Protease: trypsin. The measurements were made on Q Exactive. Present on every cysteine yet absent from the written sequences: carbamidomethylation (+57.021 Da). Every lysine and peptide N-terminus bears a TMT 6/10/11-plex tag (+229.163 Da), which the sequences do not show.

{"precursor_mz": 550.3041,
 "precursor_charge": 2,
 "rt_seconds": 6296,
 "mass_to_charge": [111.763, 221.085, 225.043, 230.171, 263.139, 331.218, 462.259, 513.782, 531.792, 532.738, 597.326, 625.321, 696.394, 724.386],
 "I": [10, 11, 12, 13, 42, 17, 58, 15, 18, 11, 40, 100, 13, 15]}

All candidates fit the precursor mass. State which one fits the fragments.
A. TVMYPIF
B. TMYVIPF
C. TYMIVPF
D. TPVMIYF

It's B: TMYVIPF.

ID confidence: very high, 98%
Fragment ions: 230.171 (cleaved tag), 263.139 (y2), 331.218 (b1), 462.259 (b2), 597.326 (a3), 625.321 (b3), 696.394 (a4), 724.386 (b4)